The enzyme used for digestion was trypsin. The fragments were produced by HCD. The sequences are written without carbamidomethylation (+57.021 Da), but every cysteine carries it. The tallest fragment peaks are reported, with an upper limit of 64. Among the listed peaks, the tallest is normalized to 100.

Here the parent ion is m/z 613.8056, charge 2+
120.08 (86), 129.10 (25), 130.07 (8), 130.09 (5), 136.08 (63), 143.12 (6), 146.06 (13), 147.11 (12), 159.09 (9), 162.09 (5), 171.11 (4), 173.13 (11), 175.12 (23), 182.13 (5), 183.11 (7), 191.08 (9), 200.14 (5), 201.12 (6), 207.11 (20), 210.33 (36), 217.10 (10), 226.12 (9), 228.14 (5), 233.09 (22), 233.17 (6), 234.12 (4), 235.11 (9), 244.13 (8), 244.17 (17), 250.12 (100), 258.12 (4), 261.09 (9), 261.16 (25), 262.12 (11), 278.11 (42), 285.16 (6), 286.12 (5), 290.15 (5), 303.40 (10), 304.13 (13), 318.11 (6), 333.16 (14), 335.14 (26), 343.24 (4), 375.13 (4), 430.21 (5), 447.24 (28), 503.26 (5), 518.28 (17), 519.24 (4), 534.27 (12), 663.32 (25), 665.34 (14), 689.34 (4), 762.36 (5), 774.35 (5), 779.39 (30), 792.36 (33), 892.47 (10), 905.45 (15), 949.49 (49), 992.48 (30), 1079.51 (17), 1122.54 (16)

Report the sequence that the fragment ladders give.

The precursor m/z of 613.8056 at charge 2+ translates to a neutral mass of 1225.597 Da.

From a start of water plus a proton (19.018), the y ions read from the C-terminal end:
y1 147.11: +128.09 = K
y2 261.16: +114.05 = N
y3 447.24: +186.08 = W
y4 518.28: +71.04 = A
y5 665.34: +147.06 = F
y6 779.39: +114.05 = N
y7 892.47: +113.08 = L/I
y8 949.49: +57.02 = G
Final y -> MH+: 277.11 = a gap that may be N + Y (this step gives no order)

We read the b series from the N-terminus, starting from a proton (1.007):
b2 278.11: +277.10 = a gap that may be N + Y (this step gives no order)
b3 335.14: +57.03 = G

The steps fix [277.10 Da]GLNFAWNK, where a mass stands for residues that they leave open. Each L may be isoleucine.

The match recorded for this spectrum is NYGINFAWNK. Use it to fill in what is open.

NY weighs 277.106, for the gap of 277.10.
The peptide's calculated mass is 1225.588 Da.

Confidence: 99%
Assignments:
147.11: y1
261.16: y2
447.24: y3
518.28: y4
665.34: y5
779.39: y6
892.47: y7
949.49: y8
278.11: b2
335.14: b3
129.10: y1-H2O
130.09: y1-NH3
244.13: y2-NH3
261.09: b2-NH3
318.11: b3-NH3
430.21: b4-H2O
762.36: b7-H2O
250.12: a2
143.12: internal GI-CO
171.11: internal GI
200.14: internal IN-CO
228.14: internal IN
234.12: internal NF-CO
258.12: internal AW
262.12: internal NF
285.16: internal GIN
333.16: internal NFA
519.24: internal NFAW
120.08: imm(F)
136.08: imm(Y)
159.09: imm(W)
Further peaks fit a co-eluting peptide: FSSLEEMIDR, charge 2, m/z 613.79; its peaks: y1 175.12, b2 235.11, y2 290.15, y4 534.27, y5 663.32, y6 792.36, y7 905.45, y8 992.48, y9 1079.51